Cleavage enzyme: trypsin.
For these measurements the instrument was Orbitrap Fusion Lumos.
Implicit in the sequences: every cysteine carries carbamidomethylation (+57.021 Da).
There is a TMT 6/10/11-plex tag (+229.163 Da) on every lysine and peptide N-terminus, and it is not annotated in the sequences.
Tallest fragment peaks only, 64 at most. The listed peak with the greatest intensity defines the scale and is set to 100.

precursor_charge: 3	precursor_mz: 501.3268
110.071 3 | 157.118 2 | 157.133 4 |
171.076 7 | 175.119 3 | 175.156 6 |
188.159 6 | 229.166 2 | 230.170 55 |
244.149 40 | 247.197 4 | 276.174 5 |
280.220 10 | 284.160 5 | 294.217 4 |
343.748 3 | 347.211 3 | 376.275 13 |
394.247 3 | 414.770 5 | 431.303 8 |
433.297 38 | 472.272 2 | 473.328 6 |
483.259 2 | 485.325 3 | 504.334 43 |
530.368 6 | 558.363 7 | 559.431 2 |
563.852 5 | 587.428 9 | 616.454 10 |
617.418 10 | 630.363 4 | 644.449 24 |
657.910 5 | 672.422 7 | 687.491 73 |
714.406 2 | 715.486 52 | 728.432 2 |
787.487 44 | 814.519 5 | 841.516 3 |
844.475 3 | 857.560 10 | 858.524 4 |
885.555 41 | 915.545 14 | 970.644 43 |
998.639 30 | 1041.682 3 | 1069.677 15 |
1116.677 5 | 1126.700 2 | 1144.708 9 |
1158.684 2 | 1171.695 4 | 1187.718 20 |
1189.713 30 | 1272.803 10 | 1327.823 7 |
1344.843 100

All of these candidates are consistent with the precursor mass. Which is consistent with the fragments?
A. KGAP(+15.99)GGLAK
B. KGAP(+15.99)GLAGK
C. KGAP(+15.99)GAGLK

Candidate B, KGAP(+15.99)GLAGK.

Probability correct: 0.90
Peak assignments:
376.275	y1 +K
433.297	y2 +G
504.334	y3 +A
617.418	y4 +L
787.487	y6 +P(+15.99)G
394.247	y6(2+)
858.524	y7 +A
915.545	y8 +G
587.428	b1 +K
294.217	b1(2+)
644.449	b2 +G
715.486	b3 +A
414.770	b4(2+) +P(+15.99)
885.555	b5 +G
998.639	b6 +L
1069.677	b7 +A
1126.700	b8 +G
563.852	b8(2+)
559.431	a1
616.454	a2
687.491	a3
857.560	a5
970.644	a6
1041.682	a7
171.076	internal-P(+15.99)G
284.160	internal-P(+15.99)GL
230.170	cleaved tag